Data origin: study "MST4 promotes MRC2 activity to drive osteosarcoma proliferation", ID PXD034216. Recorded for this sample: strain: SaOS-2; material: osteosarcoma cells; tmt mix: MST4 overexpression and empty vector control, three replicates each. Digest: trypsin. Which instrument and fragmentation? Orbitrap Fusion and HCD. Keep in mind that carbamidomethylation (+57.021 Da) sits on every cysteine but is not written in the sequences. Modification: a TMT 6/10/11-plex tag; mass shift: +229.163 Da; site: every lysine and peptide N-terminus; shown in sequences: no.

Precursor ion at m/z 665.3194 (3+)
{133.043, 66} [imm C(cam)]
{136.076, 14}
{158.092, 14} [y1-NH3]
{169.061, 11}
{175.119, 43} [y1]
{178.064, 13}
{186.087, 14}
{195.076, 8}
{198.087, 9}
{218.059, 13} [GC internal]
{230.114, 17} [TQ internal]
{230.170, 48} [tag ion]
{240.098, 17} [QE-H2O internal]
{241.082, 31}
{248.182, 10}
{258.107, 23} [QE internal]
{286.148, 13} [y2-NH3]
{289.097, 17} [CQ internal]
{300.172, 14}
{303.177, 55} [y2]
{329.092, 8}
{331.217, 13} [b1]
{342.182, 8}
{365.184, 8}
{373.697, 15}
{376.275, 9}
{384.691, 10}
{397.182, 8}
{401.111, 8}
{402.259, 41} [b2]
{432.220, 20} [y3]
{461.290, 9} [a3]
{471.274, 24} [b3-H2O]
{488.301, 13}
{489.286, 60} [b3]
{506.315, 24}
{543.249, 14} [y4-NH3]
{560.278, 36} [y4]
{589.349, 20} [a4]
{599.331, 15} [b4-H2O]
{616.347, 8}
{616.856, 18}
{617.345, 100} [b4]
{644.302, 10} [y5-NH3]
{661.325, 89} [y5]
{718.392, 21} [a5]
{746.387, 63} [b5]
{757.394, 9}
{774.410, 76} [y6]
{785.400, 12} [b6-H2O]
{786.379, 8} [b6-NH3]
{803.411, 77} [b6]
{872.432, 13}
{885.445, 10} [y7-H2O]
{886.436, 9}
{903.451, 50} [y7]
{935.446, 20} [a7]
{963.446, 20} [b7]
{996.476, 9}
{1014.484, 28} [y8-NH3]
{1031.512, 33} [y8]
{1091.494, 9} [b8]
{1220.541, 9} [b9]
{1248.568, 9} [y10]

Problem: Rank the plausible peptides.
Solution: TASQEGCQELTQEQR, probability 99%

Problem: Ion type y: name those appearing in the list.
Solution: y1, y2, y3, y4, y5, y6, y7, y8 and y10.

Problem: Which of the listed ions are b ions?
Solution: b1, b2, b3, b4, b5, b6, b7, b8 and b9.

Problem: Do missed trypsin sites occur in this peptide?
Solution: It has none.